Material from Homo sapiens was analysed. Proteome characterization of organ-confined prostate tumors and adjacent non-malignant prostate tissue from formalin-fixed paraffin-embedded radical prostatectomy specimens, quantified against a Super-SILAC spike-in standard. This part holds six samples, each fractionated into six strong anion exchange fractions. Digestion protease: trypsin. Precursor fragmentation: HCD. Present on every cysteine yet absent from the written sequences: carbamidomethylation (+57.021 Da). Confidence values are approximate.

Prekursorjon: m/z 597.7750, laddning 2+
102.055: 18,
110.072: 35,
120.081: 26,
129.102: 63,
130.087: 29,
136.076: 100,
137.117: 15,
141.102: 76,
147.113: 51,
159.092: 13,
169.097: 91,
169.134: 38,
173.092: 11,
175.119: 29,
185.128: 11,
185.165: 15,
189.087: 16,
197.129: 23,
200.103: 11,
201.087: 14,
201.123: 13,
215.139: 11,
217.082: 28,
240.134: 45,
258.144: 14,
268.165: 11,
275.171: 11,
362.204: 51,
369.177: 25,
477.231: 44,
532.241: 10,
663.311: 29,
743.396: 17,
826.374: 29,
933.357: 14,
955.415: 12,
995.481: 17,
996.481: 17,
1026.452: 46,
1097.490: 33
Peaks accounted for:
| m/z | ion |
|---|---|
| 102.055 | E immonium |
| 129.102 | y1-H2O |
| 130.087 | y1-NH3 |
| 136.076 | Y immonium |
| 141.102 | a2 |
| 147.113 | y1 |
| 159.092 | W immonium |
| 169.097 | b2 |
| 173.092 | int(AE-CO) |
| 201.087 | int(AE) |
| 240.134 | b3 |
| 258.144 | y2-NH3 |
| 275.171 | y2 |
| 362.204 | y3 |
| 369.177 | b4 |
| 477.231 | y4 |
| 532.241 | b5 |
| 663.311 | y5 |
| 826.374 | y6 |
| 955.415 | y7 |
| 1026.452 | y8 |
| 1097.490 | y9 |
Proposed sequence: PAAEYWN[Deamidated]SQK
Confidence: secure, 99%
Not ruled out: n/a
Molecular formula: C54H75N13O18; Calculated monoisotopic mass: 1193.5353 Da; Intensity explained: 70%; Observed mass: 1193.535 Da; Order not shown by the fragments: none